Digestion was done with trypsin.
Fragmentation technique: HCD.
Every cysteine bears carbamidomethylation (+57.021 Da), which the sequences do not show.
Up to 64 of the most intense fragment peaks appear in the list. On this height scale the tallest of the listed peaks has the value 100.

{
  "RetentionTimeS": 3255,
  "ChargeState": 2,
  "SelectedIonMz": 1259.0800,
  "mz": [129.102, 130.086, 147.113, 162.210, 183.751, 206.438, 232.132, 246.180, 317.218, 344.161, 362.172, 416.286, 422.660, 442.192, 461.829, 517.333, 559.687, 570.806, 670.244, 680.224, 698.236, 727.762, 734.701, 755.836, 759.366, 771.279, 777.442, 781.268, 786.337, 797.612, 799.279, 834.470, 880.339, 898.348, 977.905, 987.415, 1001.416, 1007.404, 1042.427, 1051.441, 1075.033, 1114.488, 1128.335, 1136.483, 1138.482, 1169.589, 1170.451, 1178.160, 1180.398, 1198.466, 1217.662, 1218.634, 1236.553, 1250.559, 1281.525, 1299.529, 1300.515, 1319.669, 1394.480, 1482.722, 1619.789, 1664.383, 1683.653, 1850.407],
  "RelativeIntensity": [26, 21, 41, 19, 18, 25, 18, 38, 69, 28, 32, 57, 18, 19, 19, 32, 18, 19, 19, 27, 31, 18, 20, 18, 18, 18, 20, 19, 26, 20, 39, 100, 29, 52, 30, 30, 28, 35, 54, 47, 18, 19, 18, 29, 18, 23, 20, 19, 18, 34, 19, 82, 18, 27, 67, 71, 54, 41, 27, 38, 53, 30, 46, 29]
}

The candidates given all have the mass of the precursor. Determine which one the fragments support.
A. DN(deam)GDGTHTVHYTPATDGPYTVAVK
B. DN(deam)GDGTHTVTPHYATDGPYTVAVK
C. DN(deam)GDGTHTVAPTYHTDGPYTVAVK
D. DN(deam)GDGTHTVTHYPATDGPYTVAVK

(A)

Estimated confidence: confident
What each peak is:
129.102: y1-18
130.086: y1-17
147.113: y1
246.180: y2
317.218: y3
344.161: internal YTP-18
362.172: internal YTP
416.286: y4
442.192: internal PATDG
517.333: y5
670.244: a7
680.224: b7-18
698.236: b7
777.442: y7
781.268: b8-18
799.279: b8
834.470: y8
880.339: b9-18
898.348: b9
1042.427: b20-18^2
1051.441: b20^2
1136.483: b22^2
1198.466: b11
1218.634: y12
1250.559: p-17^2
1281.525: b12-18
1299.529: b12
1319.669: y13
1482.722: y14
1619.789: y15